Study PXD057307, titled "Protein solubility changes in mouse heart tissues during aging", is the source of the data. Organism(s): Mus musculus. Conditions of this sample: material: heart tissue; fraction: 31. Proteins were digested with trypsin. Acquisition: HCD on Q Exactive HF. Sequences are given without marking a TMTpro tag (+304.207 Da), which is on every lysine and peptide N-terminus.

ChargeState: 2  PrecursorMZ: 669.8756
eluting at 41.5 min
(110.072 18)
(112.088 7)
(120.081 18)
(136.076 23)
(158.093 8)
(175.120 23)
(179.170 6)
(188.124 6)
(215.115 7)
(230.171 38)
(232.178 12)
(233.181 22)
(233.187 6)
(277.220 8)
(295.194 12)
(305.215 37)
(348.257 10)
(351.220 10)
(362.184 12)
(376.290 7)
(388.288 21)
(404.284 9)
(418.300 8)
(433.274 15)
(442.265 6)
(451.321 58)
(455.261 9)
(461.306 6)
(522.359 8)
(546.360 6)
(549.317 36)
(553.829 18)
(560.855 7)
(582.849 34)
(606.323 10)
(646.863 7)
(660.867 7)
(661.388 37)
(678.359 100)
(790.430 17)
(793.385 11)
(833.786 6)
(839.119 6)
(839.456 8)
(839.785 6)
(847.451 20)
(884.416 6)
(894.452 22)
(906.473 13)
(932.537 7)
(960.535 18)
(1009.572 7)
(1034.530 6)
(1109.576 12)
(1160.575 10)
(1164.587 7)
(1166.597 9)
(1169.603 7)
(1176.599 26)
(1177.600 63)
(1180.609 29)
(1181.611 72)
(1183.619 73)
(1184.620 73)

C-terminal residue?
R = arginine.

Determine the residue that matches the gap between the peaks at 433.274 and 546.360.
The spacing comes out at 113.086. That corresponds to leucine or isoleucine (L/I), residue mass 113.084.

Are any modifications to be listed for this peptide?
None.

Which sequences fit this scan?
#1 QLDEGLFGR (99%)

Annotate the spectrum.
y_1 175.120
y_5 549.317
y_6 678.359
y_7 793.385
y_8 906.473
b_1 433.274
b_2 546.360
b_3 661.388
b_4 790.430
b_5 847.451
b_6 960.535
y_1-NH3 158.093
y_2-NH3 215.115
y_3-NH3 362.184
a_6 932.537
prec-H2O++ 660.867
imm. R-NH3 112.088
imm. F 120.081
whole tag 305.215

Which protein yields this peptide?
Vasorin (Vasn, Q9CZT5), residues 207 to 215.

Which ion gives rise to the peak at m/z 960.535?
Peak m/z 960.535 -> b_6: the first 6 residues (QLDEGL), charge 1+.